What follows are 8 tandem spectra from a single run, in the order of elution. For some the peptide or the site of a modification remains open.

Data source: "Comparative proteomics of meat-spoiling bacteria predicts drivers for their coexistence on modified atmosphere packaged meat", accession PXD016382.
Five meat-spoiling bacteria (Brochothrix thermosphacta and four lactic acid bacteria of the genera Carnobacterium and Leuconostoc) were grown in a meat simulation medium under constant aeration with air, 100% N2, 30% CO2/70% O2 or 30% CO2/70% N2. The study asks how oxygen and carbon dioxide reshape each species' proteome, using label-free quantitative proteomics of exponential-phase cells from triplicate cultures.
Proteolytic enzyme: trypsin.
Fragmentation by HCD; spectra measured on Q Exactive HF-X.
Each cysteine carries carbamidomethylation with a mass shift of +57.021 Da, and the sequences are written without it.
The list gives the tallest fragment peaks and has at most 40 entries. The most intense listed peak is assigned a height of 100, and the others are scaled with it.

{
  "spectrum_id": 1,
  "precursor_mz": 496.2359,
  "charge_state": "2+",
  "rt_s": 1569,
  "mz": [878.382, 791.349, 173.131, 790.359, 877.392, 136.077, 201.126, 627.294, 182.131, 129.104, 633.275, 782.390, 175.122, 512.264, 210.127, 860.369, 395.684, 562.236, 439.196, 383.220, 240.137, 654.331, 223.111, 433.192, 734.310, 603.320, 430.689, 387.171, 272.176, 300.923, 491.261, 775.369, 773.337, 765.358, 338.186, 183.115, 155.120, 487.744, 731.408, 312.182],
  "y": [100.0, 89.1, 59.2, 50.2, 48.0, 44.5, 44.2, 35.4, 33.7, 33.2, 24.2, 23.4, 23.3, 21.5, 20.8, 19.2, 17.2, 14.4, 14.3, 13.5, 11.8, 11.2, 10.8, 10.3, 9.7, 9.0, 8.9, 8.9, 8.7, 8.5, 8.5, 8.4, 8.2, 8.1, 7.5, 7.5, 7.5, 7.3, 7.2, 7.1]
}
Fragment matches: -
Putative IDs: unassigned
Measured neutral mass: 990.457 Da

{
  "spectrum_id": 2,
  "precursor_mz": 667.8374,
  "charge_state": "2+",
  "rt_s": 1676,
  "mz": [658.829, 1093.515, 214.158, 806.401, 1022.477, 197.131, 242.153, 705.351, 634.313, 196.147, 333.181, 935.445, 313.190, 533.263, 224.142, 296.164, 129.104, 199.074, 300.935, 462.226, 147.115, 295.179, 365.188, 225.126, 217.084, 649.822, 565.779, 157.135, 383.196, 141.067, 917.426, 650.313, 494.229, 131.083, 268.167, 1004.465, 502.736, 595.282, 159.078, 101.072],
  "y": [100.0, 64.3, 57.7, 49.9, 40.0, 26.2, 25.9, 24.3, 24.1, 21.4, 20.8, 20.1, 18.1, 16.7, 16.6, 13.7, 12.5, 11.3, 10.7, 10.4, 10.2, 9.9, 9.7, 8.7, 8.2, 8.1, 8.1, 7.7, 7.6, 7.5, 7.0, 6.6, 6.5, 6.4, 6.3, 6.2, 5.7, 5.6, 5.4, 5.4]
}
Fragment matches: [(147.115, "y1"), (333.181, "y3"), (462.226, "y4"), (533.263, "y5"), (634.313, "y6"), (705.351, "y7"), (806.401, "y8"), (935.445, "y9"), (1022.477, "y10"), (1093.515, "y11"), (242.153, "b2"), (313.190, "b3"), (129.104, "y1-18"), (917.426, "y9-18"), (1004.465, "y10-18"), (502.736, "y10-18^2"), (224.142, "b2-18"), (225.126, "b2-17"), (295.179, "b3-18"), (296.164, "b3-17"), (383.196, "b4-17"), (101.072, "a1"), (214.158, "a2"), (658.829, "parent-18^2"), (131.083, "internal AS-28"), (141.067, "internal AS-18"), (159.078, "internal AS"), (199.074, "internal SE-18"), (217.084, "internal SE")]
Putative IDs:
1) QLASETATAEGEK (0.99)
Modified residues: none | Chemical formula: C54H91N15O24 | Precursor mass error: +18.0 ppm | Share of listed intensity explained: 84% | Cleavages seen: 10 of 12 | Measured neutral mass: 1333.660 Da

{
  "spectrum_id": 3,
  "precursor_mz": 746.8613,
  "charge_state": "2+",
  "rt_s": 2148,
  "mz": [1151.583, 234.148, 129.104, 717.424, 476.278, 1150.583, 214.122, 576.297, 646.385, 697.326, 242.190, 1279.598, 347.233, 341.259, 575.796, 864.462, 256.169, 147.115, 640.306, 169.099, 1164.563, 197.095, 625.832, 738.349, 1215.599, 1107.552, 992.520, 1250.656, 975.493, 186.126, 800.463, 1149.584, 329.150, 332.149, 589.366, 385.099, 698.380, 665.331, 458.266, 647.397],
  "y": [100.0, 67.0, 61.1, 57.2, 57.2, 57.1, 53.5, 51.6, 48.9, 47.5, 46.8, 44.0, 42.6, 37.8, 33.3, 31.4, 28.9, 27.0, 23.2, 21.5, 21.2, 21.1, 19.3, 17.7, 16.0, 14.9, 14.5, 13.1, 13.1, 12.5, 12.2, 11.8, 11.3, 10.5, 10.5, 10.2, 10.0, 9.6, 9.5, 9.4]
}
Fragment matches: [(147.115, "y1"), (234.148, "y2"), (347.233, "y3"), (476.278, "y4"), (589.366, "y5"), (646.385, "y6"), (717.424, "y7"), (864.462, "y8"), (992.520, "y9"), (1107.552, "y10"), (1164.563, "y11"), (1279.598, "y12"), (640.306, "y12^2"), (697.326, "y13^2"), (214.122, "b2"), (329.150, "b3"), (129.104, "y1-18"), (458.266, "y4-18"), (800.463, "y8-64"), (975.493, "y9-17"), (1215.599, "y12-64"), (197.095, "b2-17"), (186.126, "a2"), (738.349, "parent-17^2")]
Putative IDs:
1) VNN[+0.9840]GDQM[+15.9949]AGIELSK (0.99)
Modified residues: deamidation on N3 and oxidation on M7 | Chemical formula: C60H101N17O25S | Precursor mass error: +13.7 ppm | Share of listed intensity explained: 61% | Cleavages seen: 13 of 13 | Measured neutral mass: 1491.708 Da

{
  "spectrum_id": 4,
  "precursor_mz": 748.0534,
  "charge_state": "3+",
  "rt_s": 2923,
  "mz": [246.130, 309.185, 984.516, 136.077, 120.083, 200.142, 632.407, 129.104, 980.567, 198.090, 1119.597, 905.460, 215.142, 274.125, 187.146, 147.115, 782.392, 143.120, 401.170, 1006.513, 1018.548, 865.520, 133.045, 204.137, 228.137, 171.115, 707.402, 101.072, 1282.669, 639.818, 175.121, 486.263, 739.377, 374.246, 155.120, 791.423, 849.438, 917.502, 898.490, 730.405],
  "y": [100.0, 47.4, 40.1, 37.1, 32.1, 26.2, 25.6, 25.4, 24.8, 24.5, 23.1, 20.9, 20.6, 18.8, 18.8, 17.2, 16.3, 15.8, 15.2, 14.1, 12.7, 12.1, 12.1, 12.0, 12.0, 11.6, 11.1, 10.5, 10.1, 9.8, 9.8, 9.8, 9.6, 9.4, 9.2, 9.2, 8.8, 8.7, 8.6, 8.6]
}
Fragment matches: [(147.115, "y1"), (374.246, "y3"), (1006.513, "y9"), (1119.597, "y10"), (898.490, "y16^2"), (984.516, "y18^2"), (274.125, "b2"), (129.104, "y1-18"), (133.045, "a1"), (246.130, "a2"), (101.072, "Q immonium")]
Putative IDs:
1) CLGDVQLAHQLGSCQSINLK isolated at M+1 (0.90)
Modified residues: only the fixed ones | Chemical formula: C93H157N29O31S2 | Share of listed intensity explained: 36% | Cleavages seen: 6 of 19 | Measured neutral mass: 2241.138 Da (M+1 peak)

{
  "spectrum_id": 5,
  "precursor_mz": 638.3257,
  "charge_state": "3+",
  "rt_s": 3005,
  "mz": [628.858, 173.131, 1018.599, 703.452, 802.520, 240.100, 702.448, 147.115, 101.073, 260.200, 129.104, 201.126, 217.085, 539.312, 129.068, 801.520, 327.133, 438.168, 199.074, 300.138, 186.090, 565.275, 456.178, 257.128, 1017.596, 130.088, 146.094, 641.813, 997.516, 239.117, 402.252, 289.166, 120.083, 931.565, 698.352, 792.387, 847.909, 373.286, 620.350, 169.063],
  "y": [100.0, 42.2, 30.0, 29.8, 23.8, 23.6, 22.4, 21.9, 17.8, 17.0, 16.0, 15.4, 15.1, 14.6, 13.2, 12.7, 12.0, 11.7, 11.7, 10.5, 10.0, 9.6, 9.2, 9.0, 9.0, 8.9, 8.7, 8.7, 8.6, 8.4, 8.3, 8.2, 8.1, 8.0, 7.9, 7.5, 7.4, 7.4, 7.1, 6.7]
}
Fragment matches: [(289.166, "y2"), (402.252, "y3"), (539.312, "y4"), (641.813, "y10^2"), (698.352, "y11^2"), (792.387, "y13^2"), (201.126, "b2"), (847.909, "y14-17^2"), (173.131, "a2"), (101.073, "Q immonium")]
Putative IDs:
1) SLQGMIEEEQDIHLNR isolated at M+1 (0.90)
Modified residues: none | Chemical formula: C79H130N24O29S | Share of listed intensity explained: 22% | Cleavages seen: 7 of 15 | Measured neutral mass: 1911.955 Da (M+1 peak)

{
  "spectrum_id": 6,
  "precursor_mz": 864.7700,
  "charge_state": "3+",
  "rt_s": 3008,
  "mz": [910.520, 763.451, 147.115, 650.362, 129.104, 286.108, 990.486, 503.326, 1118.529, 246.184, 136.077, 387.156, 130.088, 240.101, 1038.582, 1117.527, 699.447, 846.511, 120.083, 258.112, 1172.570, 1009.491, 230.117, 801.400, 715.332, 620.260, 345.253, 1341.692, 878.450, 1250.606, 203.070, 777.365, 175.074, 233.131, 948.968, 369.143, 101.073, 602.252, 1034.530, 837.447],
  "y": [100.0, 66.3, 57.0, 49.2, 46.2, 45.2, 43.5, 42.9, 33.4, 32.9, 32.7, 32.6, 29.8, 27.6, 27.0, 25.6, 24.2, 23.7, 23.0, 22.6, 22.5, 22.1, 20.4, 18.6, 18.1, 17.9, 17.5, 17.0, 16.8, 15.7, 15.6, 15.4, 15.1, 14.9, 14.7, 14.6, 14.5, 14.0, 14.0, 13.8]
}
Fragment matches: [(147.115, "y1"), (246.184, "y2"), (345.253, "y3"), (503.326, "y5"), (650.362, "y6"), (763.451, "y7"), (910.520, "y8"), (1038.582, "y9"), (1341.692, "y12"), (203.070, "b2"), (620.260, "b6"), (990.486, "b9"), (1250.606, "b11"), (777.365, "b14^2"), (129.104, "y1-18"), (130.088, "y1-17"), (699.447, "y7-64"), (286.108, "b3-18"), (387.156, "b4-18"), (602.252, "b6-18"), (715.332, "b7-18"), (175.074, "a2"), (230.117, "internal TQ"), (101.073, "Q immonium"), (120.083, "F immonium"), (136.077, "Y immonium")]
Putative IDs:
1) DSTTNTIKEPYSDTQFLM[+15.9949]GTVVK isolated at M+1 (0.99)
Modified residues: oxidation on M18 | Chemical formula: C112H179N27O41S | Share of listed intensity explained: 75% | Cleavages seen: 12 of 22 | Measured neutral mass: 2591.288 Da (M+1 peak)

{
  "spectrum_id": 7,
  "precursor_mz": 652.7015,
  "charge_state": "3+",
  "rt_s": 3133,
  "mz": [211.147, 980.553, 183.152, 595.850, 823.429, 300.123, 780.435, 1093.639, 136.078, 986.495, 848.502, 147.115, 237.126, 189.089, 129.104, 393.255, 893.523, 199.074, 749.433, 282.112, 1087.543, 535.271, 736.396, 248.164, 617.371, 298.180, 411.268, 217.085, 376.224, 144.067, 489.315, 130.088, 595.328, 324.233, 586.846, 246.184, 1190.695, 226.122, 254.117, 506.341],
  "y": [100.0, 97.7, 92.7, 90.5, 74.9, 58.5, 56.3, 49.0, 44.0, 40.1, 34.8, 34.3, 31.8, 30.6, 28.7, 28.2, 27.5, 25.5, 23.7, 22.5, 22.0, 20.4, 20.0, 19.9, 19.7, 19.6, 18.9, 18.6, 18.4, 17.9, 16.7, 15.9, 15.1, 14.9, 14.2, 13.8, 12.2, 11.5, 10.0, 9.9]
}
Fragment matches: [(147.115, "y1"), (246.184, "y2"), (393.255, "y3"), (506.341, "y4"), (749.433, "y6"), (848.502, "y7"), (595.328, "b6"), (129.104, "y1-18"), (130.088, "y1-17"), (376.224, "y3-17"), (489.315, "y4-17"), (617.371, "y5-18")]
Putative IDs:
1) KPGPNTPQSSIVNELFVK isolated at M+1 (0.90)
Modified residues: none | Chemical formula: C88H143N23O27 | Share of listed intensity explained: 20% | Cleavages seen: 7 of 17 | Measured neutral mass: 1955.083 Da (M+1 peak)

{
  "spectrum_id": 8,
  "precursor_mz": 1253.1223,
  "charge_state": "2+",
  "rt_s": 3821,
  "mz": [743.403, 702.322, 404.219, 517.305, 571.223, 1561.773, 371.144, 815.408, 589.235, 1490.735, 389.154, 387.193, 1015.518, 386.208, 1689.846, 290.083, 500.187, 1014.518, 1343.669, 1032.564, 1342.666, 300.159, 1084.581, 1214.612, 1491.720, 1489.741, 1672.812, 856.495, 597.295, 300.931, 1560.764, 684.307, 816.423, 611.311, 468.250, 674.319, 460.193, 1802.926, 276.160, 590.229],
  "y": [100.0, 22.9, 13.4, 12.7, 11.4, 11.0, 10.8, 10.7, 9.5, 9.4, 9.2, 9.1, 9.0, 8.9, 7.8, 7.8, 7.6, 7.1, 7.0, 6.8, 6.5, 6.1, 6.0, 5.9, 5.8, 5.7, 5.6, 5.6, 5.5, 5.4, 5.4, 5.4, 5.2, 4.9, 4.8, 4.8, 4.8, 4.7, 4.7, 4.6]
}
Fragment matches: [(276.160, "y2"), (404.219, "y3"), (517.305, "y4"), (743.403, "y6"), (856.495, "y7"), (1214.612, "y10"), (290.083, "b2"), (389.154, "b3"), (589.235, "b5"), (702.322, "b6"), (815.408, "b7"), (386.208, "y3-18"), (387.193, "y3-17"), (371.144, "b3-18"), (500.187, "b4-18"), (571.223, "b5-18"), (684.307, "b6-18"), (300.159, "internal VEA"), (460.193, "internal CVEA"), (468.250, "internal PEIQ"), (597.295, "internal PEIQE")]
Putative IDs:
1) ECVEALIQAFEENDIPEIQEK isolated at M+1 (0.99)
Modified residues: only the fixed ones | Chemical formula: C108H170N26O40S | Share of listed intensity explained: 69% | Cleavages seen: 11 of 20 | Measured neutral mass: 2504.230 Da (M+1 peak)